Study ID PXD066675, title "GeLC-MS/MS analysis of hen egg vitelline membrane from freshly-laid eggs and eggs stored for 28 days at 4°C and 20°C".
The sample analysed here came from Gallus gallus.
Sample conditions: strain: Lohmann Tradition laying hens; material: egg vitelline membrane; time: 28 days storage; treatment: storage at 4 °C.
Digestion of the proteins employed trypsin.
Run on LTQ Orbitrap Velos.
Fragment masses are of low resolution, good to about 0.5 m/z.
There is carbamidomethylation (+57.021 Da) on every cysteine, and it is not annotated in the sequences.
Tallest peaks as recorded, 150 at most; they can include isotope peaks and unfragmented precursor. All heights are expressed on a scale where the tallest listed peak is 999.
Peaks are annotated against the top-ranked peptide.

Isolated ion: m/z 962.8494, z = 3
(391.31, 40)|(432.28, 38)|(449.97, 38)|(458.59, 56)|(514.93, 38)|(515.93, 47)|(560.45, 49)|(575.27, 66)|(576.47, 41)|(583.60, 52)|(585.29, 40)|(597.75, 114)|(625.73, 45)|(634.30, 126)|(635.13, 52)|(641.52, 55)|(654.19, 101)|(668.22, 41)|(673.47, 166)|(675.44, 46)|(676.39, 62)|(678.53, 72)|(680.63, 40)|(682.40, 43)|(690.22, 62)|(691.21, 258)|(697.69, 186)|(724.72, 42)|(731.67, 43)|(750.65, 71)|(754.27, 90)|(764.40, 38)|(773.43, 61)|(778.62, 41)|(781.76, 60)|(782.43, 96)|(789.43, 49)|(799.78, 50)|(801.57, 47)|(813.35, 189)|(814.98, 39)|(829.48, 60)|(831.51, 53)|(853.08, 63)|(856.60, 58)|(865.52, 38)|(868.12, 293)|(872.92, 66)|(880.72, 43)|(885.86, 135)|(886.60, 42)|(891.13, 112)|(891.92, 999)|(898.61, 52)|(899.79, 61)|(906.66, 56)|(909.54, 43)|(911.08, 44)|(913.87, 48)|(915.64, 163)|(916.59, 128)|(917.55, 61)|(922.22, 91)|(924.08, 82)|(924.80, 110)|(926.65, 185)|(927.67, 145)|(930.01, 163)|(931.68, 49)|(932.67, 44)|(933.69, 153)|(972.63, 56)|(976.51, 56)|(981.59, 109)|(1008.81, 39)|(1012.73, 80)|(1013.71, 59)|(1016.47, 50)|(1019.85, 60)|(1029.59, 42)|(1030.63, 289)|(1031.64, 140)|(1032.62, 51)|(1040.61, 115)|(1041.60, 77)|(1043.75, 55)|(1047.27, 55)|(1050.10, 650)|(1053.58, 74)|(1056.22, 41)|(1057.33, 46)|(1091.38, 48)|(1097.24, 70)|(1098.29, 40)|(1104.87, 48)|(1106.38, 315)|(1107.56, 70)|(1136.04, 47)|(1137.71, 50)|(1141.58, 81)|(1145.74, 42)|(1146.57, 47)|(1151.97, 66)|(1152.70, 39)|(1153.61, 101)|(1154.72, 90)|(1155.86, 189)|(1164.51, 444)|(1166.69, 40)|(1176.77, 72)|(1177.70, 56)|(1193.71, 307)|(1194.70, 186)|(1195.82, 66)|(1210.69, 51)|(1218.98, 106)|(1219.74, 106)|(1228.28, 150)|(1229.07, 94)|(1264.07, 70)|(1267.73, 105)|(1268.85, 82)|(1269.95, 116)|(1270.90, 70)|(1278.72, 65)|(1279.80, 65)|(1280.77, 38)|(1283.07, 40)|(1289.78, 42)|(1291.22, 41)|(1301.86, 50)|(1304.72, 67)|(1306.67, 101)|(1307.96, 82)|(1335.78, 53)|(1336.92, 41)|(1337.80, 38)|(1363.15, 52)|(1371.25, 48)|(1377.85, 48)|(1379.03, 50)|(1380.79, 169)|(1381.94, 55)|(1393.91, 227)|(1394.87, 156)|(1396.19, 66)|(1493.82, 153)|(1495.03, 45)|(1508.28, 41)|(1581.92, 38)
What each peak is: 432.28 is y4, 560.45 is y5, 634.30 is b11 2+, 673.47 is y6, 676.39 is b6, 691.21 is b12 2+, 697.69 is y12 2+, 754.27 is y13 2+, 789.43 is b7, 801.57 is y7, 891.92 is y23 3+, 915.64 is y8, 924.08 is y16 2+, 930.01 is y24 3+, 1030.63 is y9, 1031.64 is y9 isotope, 1040.61 is b9 or y18-H2O 2+, 1106.38 is y19 2+, 1153.61 is b10, 1154.72 is b10 isotope, 1164.51 is b20 2+, 1193.71 is y10, 1194.70 is y10 isotope, 1267.73 is b11, 1268.85 is b11 isotope, 1269.95 is b22-H2O 2+, 1278.72 is b22 2+, 1289.78 is y11-NH3, 1306.67 is y11, 1380.79 is b12, 1381.94 is b12 isotope, 1393.91 is y12, 1394.87 is y12 isotope, 1493.82 is b13
Interpretation: VDAFQDLHNLNLLSLYDNKLQTIAK
Chance of being right: 0.99
Formula: C130H208N34O40
Monoisotopic mass: 2885.5287 Da
Matched intensity: 41%
Bond coverage: 18 of 24
Measured neutral mass: 2885.526 Da
Residues the ladder does not order: A3-D6, H8-N9, I23-K25